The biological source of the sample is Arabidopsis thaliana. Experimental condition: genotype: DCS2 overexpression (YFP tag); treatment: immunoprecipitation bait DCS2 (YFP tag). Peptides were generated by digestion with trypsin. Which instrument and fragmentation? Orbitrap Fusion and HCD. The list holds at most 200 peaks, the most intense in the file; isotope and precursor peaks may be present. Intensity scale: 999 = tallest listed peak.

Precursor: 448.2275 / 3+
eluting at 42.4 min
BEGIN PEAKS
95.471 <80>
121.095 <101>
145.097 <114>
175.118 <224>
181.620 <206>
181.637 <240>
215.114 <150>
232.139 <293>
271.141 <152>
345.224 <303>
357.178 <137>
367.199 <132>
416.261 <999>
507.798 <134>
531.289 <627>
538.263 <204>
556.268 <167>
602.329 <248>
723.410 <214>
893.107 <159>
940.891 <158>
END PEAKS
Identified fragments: 175.118 y1 +R; 232.139 y2 +G; 345.224 y3 +I; 416.261 y4 +A; 531.289 y5 +D; 602.329 y6 +A; 271.141 b3 +QAA; 556.268 b6 +LGD; 215.114 y2-NH3; 367.199 b4-NH3; 538.263 b6-H2O; 357.178 int. ALGD
Match: QAALGDANADAIGR, high
Modifications: none
Elemental formula: C54H91N19O21
Theoretical neutral mass: 1341.6637 Da
Matched intensity: 72%
Backbone bonds with an ion: 8 of 13
Termini: one end was not made by the enzyme